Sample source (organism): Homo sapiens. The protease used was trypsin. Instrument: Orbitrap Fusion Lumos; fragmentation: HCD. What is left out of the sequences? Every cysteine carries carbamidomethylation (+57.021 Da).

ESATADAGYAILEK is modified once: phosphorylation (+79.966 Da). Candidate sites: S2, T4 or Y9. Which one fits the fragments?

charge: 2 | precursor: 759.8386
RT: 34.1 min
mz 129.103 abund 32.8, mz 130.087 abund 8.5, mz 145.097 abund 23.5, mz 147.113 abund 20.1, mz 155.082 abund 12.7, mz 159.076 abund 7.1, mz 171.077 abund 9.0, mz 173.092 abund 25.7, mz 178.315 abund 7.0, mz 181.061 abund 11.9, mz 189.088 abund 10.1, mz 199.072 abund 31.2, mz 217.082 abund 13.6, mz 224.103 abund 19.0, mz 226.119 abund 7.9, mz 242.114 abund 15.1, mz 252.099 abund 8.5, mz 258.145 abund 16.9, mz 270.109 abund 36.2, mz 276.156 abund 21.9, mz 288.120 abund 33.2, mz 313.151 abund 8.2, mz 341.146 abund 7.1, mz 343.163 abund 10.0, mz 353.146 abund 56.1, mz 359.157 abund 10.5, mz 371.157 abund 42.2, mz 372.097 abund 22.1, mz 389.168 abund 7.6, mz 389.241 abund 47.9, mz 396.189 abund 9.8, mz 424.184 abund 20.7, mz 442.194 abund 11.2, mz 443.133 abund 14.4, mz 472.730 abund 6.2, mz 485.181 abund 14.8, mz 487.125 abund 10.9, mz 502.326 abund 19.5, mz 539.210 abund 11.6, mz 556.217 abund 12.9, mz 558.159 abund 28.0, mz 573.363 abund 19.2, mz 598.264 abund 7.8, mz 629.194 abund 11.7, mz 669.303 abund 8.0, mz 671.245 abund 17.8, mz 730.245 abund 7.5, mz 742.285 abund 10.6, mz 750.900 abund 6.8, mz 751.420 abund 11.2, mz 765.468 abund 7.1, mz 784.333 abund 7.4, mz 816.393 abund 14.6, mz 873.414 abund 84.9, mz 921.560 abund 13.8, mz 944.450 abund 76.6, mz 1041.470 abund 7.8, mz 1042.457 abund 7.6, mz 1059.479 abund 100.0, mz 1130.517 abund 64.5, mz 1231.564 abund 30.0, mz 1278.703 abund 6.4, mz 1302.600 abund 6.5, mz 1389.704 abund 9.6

The fragment evidence, y7+ at 873.414, y8+ at 944.450 and y9+ at 1059.479, agrees with Y9 but not with T4. Compatible with y7+ at 873.414, y8+ at 944.450 and y9+ at 1059.479: Y9. Not compatible: S2. Localized to Y9: ESATADAGY(+79.97)AILEK.

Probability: 0.99
Ions assigned:
y9+ 1059.48
y7+ 873.41
y8+ 944.45
y10+ 1130.52
y3+ 389.24
b4-H2O+ 371.16
b3-H2O+ 270.11
b3+ 288.12
y1-H2O+ 129.10
b2-H2O+ 199.07
y11+ 1231.56
AT internal 173.09
AT-CO internal 145.10
AGY(+79.97) internal 372.10
y2+ 276.16
y1+ 147.11
y4+ 502.33
y5+ 573.36
y2-H2O+ 258.15
GY(+79.97)AI internal 485.18
y6+ 816.39
AGY(+79.97)A internal 443.13
b2+ 217.08
AT-H2O internal 155.08
b5-H2O+ 442.19
DAGY(+79.97) internal 487.13
ATAD internal 359.16
a2+ 189.09
y1-NH3+ 130.09
y9-H2O+ 1041.47
b4+ 389.17
y9-NH3+ 1042.46
SA internal 159.08
y12+ 1302.60
y8++ 472.73